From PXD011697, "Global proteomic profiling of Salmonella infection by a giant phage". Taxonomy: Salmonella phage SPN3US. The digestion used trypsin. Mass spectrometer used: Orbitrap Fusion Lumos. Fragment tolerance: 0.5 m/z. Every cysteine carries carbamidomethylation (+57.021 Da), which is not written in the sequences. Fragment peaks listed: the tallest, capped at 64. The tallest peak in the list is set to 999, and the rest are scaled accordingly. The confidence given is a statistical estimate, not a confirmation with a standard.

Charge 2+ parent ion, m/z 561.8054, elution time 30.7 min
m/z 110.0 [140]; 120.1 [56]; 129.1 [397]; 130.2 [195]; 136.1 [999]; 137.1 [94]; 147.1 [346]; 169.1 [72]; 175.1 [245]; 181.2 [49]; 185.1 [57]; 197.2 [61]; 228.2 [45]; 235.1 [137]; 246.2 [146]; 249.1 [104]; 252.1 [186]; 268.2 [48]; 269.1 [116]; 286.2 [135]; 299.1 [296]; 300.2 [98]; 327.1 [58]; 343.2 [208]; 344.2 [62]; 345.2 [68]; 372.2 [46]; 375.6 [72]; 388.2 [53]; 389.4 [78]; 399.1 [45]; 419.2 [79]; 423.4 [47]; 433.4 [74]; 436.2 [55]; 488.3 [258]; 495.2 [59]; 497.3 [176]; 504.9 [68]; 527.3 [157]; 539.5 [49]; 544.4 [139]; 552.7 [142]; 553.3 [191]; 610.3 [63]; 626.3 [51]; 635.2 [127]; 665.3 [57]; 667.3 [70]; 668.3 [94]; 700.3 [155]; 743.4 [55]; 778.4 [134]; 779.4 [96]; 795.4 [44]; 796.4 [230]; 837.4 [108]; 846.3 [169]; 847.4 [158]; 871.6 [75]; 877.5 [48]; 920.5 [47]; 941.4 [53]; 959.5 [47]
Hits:
#1 ERHPDVTLR | 0.99
Modified residues: none | Bonds covered: 5 of 8 | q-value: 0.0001 | Neutral mass: 1121.596 Da
Fragment ions: 488.3 is y4 | 175.1 is y1 | 497.3 is y8++ | 700.3 is y6 | 552.7 is prec-H2O++ | 110.0 is immonium H | 286.2 is b2 | 635.2 is b5 | 269.1 is b2-NH3 | 837.4 is y7 | 419.2 is y7++ | 268.2 is b2-H2O | 920.5 is a8 | 372.2 is y3-NH3